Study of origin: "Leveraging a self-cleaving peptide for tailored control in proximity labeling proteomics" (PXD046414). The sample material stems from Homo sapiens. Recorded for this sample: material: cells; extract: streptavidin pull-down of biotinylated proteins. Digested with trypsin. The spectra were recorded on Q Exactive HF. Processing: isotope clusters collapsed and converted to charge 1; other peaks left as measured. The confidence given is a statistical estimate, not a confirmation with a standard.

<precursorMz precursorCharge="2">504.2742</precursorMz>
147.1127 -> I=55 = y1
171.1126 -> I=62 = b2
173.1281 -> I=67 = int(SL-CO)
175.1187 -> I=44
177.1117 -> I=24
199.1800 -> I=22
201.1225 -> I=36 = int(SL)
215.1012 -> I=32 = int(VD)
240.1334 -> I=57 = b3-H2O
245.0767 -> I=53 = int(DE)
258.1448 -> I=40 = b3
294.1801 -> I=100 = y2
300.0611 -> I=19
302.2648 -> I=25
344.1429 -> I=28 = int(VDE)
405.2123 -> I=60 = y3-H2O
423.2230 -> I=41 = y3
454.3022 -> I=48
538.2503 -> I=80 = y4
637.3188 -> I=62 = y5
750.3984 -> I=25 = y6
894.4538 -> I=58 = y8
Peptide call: LGSLVDEFK (confident, 99%)
Modified residues: none
Matched intensity: 82%
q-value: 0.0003
Organism: Homo sapiens